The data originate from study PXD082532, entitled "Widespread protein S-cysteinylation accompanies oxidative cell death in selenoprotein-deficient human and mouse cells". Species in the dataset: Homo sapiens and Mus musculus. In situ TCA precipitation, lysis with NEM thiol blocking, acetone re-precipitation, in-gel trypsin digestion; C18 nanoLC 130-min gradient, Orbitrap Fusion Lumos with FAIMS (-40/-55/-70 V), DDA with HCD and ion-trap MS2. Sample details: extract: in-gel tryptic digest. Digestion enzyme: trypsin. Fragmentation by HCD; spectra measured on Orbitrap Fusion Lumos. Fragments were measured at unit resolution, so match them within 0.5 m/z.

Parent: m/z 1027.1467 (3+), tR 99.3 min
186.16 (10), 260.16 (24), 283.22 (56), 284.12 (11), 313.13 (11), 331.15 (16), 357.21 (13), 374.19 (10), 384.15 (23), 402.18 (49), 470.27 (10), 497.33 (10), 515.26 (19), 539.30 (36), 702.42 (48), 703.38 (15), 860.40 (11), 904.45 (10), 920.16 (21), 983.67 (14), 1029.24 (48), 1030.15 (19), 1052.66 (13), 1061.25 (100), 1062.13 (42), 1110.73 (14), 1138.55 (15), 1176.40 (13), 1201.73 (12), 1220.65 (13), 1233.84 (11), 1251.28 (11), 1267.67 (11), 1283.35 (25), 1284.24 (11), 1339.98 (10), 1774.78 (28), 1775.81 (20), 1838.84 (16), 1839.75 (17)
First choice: SGDAAIVDMVPGKPM(ox)C(nem)VESFSDYPPLGR, 99%
Modified residues: oxidation on M15 and N-ethylmaleimide on C16; Molecular formula: C134H207N33O44S3; Bond coverage: 14 of 27; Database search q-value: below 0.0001; Order not shown by the fragments: S1-D3, P11-K13, P14-V17, S19-F20, S21-D22, P24-R28
Annotated peaks: {"b3": 260.16, "b4-H2O": 313.13, "b4": 331.15, "a5": 374.19, "b5-H2O": 384.15, "b5": 402.18, "b6-H2O": 497.33, "b6": 515.26, "y5": 539.30, "y6": 702.42, "y6 iso1": 703.38, "b9": 860.40, "y8": 904.45, "y15^2": 920.16, "y18^2": 1061.25, "y19^2": 1110.73, "y10": 1138.55, "y20^2": 1176.40, "y21^2": 1233.84, "y11": 1267.67, "y22^2": 1283.35, "y23^2": 1339.98, "y15": 1838.84, "y15 iso1": 1839.75}